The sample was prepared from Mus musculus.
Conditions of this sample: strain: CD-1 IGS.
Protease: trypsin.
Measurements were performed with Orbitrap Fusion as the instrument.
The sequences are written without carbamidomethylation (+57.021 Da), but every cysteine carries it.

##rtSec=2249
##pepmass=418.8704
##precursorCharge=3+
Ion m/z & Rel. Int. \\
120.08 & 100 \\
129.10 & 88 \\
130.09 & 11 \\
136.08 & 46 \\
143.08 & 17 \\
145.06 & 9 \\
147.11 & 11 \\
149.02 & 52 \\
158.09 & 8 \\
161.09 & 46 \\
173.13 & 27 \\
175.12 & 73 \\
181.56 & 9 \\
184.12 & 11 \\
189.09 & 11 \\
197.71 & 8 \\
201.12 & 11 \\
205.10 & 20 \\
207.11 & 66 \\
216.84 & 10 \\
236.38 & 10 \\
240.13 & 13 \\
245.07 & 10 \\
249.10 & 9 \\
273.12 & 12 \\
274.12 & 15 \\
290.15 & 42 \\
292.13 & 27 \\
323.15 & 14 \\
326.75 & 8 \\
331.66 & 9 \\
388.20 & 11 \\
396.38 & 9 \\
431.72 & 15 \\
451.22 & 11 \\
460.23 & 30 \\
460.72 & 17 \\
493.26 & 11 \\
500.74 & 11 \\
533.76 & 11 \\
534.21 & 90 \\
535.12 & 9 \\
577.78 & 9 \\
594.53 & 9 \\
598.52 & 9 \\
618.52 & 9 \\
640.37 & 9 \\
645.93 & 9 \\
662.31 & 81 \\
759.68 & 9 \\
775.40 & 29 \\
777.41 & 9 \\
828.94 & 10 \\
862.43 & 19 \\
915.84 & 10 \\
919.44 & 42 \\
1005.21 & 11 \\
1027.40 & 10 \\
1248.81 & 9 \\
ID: TSFGSLKDEDR
Confidence in the match: secure, 99%
Chemical formula: C52H83N15O21
Mass error: +0.5 ppm
Cleavages seen: 8 of 10
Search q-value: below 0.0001
Measured neutral mass: 1253.589 Da
Peak identities:
175.12,y1
290.15,y2
534.21,y4
662.31,y5
331.66,y5²⁺
775.40,y6
388.20,y6²⁺
862.43,y7
431.72,y7²⁺
919.44,y8
460.23,y8²⁺
533.76,y9²⁺
189.09,b2
158.09,y1-NH3
273.12,y2-NH3
323.15,y5-NH3²⁺
451.22,y8-H2O²⁺
161.09,a2
145.06,internal-GS
173.13,internal-SL-CO
201.12,internal-SL
205.10,internal-FG
245.07,internal-DE
274.12,internal-SFG-H2O
292.13,internal-SFG
120.08,imm(F)